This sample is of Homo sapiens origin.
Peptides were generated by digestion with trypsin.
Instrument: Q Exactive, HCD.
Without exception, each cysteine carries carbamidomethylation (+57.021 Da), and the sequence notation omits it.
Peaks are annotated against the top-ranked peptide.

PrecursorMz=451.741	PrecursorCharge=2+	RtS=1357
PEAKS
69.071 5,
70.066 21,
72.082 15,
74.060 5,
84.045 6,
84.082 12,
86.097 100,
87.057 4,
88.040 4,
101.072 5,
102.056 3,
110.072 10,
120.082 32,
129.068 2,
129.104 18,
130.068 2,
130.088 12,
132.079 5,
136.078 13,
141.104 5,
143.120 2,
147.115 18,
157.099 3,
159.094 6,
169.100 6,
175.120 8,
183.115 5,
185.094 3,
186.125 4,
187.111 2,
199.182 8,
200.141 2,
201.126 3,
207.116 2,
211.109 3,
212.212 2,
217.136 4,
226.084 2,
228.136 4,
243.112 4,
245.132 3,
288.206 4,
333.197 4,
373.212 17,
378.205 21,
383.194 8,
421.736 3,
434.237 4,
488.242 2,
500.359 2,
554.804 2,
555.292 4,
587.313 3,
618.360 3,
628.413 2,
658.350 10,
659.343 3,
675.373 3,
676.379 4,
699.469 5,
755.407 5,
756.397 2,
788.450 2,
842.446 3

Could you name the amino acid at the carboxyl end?
Lysine (K).

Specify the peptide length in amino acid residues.
Residue count: 8.

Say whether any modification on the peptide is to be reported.
The answer is no.

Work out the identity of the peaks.
147.115: y1
373.212: y3
488.242: y4
587.313: y5
658.350: y6
755.407: y7
378.205: y7^2
245.132: b2
129.104: y1-H2O
130.088: y1-NH3
217.136: a2
70.066: imm P
72.082: imm V
84.045: imm E-H2O
84.082: imm K-NH3
88.040: imm D
102.056: imm E
120.082: imm F

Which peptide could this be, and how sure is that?
FPAVDPEK
Estimated confidence: 0.99
Runners-up: none

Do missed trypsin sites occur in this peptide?
Count: 0.